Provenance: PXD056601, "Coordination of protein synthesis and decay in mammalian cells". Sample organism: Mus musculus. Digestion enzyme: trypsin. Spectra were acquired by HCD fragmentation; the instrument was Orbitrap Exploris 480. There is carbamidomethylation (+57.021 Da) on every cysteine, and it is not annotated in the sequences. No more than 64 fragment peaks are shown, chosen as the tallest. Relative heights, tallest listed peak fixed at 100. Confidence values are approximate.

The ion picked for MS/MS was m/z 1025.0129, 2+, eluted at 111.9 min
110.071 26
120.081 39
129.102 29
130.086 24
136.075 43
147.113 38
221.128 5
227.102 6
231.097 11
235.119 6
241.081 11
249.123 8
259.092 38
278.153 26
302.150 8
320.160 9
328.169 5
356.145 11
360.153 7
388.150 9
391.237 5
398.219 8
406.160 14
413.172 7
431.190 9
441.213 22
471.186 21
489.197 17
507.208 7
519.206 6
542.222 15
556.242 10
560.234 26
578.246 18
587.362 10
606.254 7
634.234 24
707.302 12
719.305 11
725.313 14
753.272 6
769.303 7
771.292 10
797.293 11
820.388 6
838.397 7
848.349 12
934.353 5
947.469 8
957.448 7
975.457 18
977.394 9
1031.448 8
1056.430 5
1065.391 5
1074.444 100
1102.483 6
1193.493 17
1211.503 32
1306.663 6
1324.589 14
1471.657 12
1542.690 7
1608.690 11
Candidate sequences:
* DVDDGLKAAEEVGYPVMIK: 0.60
* none of these: 0.40
Measured neutral mass: 2048.011 Da
Peak identities: {"129.10": "y1-18", "130.09": "y1-17", "136.08": "immonium Y", "147.11": "y1", "391.24": "y3", "587.36": "y5", "1306.66": "y12", "1542.69": "b15-17"}
Likely co-fragmented peptide: EEFTAFLHPEEYDYMK, 2+, precursor 1024.95. Ions: b2 259.09, y2 278.15, b3 406.16, b4 507.21, y4 556.24, b5 578.25, y5 719.31, b6 725.31, b7 838.40, y6 848.35, b8 975.46, y7 977.39, y8 1074.44, y9 1211.50, y10 1324.59, y11 1471.66, b13 1608.69